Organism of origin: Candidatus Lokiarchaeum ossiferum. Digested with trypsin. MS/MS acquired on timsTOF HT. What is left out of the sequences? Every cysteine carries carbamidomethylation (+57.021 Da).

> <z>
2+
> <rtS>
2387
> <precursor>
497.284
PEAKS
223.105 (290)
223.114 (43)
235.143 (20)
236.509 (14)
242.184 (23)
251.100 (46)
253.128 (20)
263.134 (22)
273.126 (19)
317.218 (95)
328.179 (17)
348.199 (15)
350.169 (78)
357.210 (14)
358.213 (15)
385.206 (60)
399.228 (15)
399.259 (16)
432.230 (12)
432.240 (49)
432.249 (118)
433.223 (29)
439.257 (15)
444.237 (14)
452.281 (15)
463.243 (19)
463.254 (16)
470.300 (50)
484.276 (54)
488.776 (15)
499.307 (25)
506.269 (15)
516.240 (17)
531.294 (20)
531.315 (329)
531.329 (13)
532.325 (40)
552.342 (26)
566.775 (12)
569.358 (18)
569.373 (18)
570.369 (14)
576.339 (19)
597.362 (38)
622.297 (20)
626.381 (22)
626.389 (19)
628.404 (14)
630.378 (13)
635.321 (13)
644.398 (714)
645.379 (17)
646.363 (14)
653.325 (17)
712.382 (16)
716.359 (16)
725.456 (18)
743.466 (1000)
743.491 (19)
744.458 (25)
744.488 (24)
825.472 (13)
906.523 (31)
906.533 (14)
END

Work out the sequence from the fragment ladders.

For precursor m/z 497.284 and charge 2+: neutral mass 992.553 Da.

y series, read from the C-terminus, beginning at water plus a proton (19.018):
y(n) 317.218: +298.200 = an unread stretch
y(n) 432.249: +115.031 = D
y(n) 531.315: +99.066 = V
y(n) 644.398: +113.083 = L/I
y(n) 743.466: +99.068 = V
y(n) 906.533: +163.067 = Y
Spacing between the final y ion and MH+: 87.03 = S

The b-ion series, read from the N-terminus, with a start of 1.007 (one proton):
b2 251.100: +250.093 = a gap that fits S + Y (order open)
b3 350.169: +99.069 = V
b4 463.254: +113.085 = L/I

So far the sequence reads SYVLVD[298.200 Da], with masses in place of the unread parts. I and L are not distinguished.

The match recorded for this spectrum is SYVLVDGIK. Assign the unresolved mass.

298.200: GIK, 298.200 by calculation
Calculated mass 992.554 Da; observed 992.553 Da.

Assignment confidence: almost certain, 99%
Fragment matches:
223.105: a2
242.184: y2-H2O
251.100: b2
317.218: y3
350.169: b3
385.206: int. LVDG
432.249: y4
463.254: b4
488.776: prec-NH3++
531.315: y5
626.389: y6-H2O
644.398: y6
716.359: b7-H2O
725.456: y7-H2O
743.466: y7
906.533: y8